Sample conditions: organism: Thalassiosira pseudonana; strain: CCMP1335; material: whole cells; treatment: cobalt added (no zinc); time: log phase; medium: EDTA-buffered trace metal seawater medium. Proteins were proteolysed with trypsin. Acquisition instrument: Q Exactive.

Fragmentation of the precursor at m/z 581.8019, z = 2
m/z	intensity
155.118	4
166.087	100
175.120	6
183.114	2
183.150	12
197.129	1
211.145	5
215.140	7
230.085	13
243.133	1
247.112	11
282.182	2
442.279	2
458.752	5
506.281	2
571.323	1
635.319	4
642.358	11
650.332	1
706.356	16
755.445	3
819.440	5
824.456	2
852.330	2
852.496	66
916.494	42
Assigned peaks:
* 175.120 = y1
* 183.114 = b2-CH4SO
* 247.112 = b2
* 282.182 = int PLA
* 442.279 = y4-CH4SO
* 458.752 = y8^2
* 506.281 = y4
* 571.323 = y5-CH4SO
* 635.319 = y5
* 642.358 = y6-CH4SO
* 706.356 = y6
* 755.445 = y7-CH4SO
* 819.440 = y7
* 852.496 = y8-CH4SO
* 916.494 = y8
Possible peptides: {"VM(+15.99)PLAEM(+15.99)LAR": "very high"}
Modifications: oxidation on M2 and oxidation on M7; Mass error: +0.6 ppm; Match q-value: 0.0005; Protein: Uncharacterized protein (THAPSDRAFT_36107, B8C8S2); Neutral mass: 1161.589 Da